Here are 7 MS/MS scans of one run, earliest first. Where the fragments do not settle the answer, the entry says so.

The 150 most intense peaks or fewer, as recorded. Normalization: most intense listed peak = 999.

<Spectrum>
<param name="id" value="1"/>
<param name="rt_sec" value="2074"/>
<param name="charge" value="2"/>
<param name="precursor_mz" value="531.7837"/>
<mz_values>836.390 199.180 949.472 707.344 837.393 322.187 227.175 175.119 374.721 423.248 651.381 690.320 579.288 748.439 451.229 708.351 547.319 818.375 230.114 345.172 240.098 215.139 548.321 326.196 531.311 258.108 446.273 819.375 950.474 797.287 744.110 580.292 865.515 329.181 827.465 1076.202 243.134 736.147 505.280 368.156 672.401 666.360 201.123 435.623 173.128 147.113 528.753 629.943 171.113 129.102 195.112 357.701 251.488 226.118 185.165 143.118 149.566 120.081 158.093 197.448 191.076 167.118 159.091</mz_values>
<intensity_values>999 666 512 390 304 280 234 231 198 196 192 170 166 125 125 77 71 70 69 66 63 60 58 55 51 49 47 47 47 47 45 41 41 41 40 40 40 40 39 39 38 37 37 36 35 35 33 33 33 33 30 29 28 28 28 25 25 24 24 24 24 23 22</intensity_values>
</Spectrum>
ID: ILEQQEFR
Conf.: 0.99
Calculated mass: 1061.5506 Da
Source protein: (4Fe-4S)-binding protein (THSYN_19125, A0A2K8UB86)
Fragment matches:
mz,ion
175.119,y1
322.187,y2
451.229,y3
579.288,y4
707.344,y5
836.390,y6
949.472,y7
227.175,b2
158.093,y1-17
690.320,y5-17
345.172,y5-18(2+)
818.375,y6-18
199.180,a2
215.139,int. LE-28
230.114,int. EQ-28
240.098,int. EQ-18
243.134,int. LE
258.108,int. EQ
120.081,immonium F
580.292,y4 iso1
708.351,y5 iso1
819.375,y6-18 iso1
837.393,y6 iso1
950.474,y7 iso1

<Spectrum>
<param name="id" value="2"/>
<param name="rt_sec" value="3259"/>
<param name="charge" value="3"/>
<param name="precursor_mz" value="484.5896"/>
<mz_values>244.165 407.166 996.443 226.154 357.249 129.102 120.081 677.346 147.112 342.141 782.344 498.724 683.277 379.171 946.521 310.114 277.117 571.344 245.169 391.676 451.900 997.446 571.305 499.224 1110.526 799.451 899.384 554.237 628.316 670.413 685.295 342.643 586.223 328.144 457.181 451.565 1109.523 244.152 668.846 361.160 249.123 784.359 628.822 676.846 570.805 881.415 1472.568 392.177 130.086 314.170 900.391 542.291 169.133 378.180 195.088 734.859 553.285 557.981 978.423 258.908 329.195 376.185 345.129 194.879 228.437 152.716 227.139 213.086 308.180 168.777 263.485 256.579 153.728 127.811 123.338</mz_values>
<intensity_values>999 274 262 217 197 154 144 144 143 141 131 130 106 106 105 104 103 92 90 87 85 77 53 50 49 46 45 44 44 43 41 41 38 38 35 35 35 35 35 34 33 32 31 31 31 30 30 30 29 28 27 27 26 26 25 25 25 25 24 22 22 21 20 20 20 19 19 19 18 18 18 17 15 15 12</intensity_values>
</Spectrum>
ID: VPDGHFEVVDIPK
Conf.: 0.98
Calculated mass: 1450.7456 Da
Source protein: Copper-binding protein (THSYN_08140, A0A2K8U5R4)
Fragment matches:
mz,ion
147.112,y1
244.165,y2
357.249,y3
571.344,y5
670.413,y6
799.451,y7
946.521,y8
542.291,y9(2+)
570.805,y10(2+)
628.316,y11(2+)
676.846,y12(2+)
451.565,y12(3+)
782.344,b7
391.676,b7(2+)
881.415,b8
129.102,y1-18
130.086,y1-17
226.154,y2-18
227.139,y2-17
169.133,a2
195.088,int. GH
213.086,int. PD
249.123,int. FE-28
277.117,int. FE
310.114,int. DGH
314.170,int. VVD
376.185,int. FEV
407.166,int. PDGH
457.181,int. DGHF
554.237,int. PDGHF
683.277,int. PDGHFE
120.081,immonium F
245.169,y2 iso1
392.177,b7(2+) iso1
628.822,y11(2+) iso1

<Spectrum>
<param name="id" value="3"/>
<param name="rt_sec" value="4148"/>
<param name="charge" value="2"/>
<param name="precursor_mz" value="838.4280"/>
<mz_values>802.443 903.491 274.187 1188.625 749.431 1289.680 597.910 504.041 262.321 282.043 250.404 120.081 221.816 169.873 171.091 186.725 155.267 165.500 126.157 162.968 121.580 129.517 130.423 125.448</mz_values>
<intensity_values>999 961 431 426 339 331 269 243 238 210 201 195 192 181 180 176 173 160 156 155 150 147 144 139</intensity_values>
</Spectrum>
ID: DALSTGEVTATVAADVR
Conf.: 0.90
Calculated mass: 1674.8424 Da
Source protein: HupH hydrogenase expression protein C-terminal domain-containing protein (THSYN_11595, A0A2K8U7I0)
Fragment matches:
mz,ion
274.187,y2
802.443,y8
903.491,y9
1188.625,y12
1289.680,y13

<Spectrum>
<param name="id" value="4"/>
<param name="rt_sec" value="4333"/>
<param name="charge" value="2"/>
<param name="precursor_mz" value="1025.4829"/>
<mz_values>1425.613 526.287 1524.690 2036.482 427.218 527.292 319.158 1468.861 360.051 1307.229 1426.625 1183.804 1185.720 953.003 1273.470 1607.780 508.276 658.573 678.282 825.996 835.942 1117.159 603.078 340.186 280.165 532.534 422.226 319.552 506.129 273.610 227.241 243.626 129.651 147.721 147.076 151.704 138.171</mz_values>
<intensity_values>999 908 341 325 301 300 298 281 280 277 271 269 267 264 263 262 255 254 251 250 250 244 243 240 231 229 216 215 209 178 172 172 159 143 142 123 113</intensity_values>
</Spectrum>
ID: SPLEVVSNYQDEVEAADGK
Conf.: 0.60
Fragment matches:
mz,ion
319.158,y3
1425.613,y13
1524.690,y14
427.218,b4
526.287,b5
280.165,b3-18
508.276,b5-18
340.186,int. PLE
527.292,b5 iso1
1426.625,y13 iso1

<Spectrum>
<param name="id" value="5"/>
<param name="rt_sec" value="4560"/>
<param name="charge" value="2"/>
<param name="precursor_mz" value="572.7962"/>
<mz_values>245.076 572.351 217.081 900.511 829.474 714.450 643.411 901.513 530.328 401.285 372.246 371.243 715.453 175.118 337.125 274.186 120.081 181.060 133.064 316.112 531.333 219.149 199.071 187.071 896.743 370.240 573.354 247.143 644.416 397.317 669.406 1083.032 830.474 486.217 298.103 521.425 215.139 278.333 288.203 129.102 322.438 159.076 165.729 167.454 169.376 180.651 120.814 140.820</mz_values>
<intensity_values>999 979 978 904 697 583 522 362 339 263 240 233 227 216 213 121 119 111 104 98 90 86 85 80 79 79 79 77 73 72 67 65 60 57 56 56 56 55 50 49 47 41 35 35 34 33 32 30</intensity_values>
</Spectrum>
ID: DEADALELLR
Conf.: 0.99
Calculated mass: 1143.5772 Da
Source protein: Threonine--tRNA ligase (thrS, A0A2K8UF01)
Fragment matches:
mz,ion
175.118,y1
288.203,y2
401.285,y3
530.328,y4
643.411,y5
714.450,y6
829.474,y7
900.511,y8
245.076,b2
316.112,b3
298.103,b3-18
217.081,a2
159.076,int. AD-28
187.071,int. AD
531.333,y4 iso1
644.416,y5 iso1
715.453,y6 iso1
830.474,y7 iso1
901.513,y8 iso1

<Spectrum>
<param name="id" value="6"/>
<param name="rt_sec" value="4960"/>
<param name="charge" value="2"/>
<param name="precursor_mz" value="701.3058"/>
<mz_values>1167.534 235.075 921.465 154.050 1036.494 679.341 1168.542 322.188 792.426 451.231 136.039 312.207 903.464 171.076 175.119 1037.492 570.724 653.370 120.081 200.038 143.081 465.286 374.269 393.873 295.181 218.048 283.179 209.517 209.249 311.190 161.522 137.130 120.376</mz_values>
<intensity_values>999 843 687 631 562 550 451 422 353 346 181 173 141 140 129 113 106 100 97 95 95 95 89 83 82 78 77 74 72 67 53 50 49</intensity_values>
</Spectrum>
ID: SM(ox)MDELIDEFR
Conf.: 0.99
Calculated mass: 1400.5952 Da
Source protein: Dissimilatory-type sulfite reductase subunit beta (THSYN_22540, A0A2K8UED0)
Fragment matches:
mz,ion
175.119,y1
322.188,y2
451.231,y3
679.341,y5
792.426,y6
921.465,y7
1036.494,y8
1167.534,y9
235.075,b2
903.464,y7-18
171.076,b2-64
120.081,immonium F
1037.492,y8 iso1
1168.542,y9 iso1

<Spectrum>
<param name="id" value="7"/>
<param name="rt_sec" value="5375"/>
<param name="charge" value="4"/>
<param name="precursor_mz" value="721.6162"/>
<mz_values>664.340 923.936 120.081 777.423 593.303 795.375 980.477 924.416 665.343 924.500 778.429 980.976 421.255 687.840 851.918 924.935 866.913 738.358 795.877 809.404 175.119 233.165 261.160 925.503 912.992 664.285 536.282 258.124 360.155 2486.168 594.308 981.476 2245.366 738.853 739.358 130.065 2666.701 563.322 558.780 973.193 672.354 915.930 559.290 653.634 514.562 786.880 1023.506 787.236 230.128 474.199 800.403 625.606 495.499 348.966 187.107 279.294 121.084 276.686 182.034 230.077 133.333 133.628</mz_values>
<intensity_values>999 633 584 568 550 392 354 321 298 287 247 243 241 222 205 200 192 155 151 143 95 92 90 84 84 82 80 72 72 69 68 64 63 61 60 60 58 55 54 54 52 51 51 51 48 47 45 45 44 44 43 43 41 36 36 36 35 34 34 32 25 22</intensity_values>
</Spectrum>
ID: WAPGDHAGRPGVATPFDNLFLAGDFVR
Conf.: 0.90
Calculated mass: 2882.4252 Da
Source protein: CrtU (crtU, G3G009)
Fragment matches:
mz,ion
175.119,y1
421.255,y3
536.282,y4
593.303,y5
664.340,y6
777.423,y7
924.500,y8
258.124,b2
664.285,b6
809.404,b16(2+)
866.913,b17(2+)
923.936,b18(2+)
980.477,b19(2+)
800.403,b16-18(2+)
230.128,a2
230.077,int. DN
233.165,int. LF-28
261.160,int. LF
360.155,int. PFD
474.199,int. PFDN
120.081,immonium F
121.084,immonium F iso1
594.308,y5 iso1
665.343,y6 iso1
778.429,y7 iso1
925.503,y8 iso1
980.976,b19(2+) iso1
981.476,b19(2+) iso2

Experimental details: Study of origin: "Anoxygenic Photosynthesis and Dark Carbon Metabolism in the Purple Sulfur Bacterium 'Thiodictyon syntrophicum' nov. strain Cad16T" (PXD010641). Organism: Candidatus Thiodictyon syntrophicum str. Cad16. The proteins underwent trypsin digestion. MS2 spectra: HCD, acquired on Q Exactive.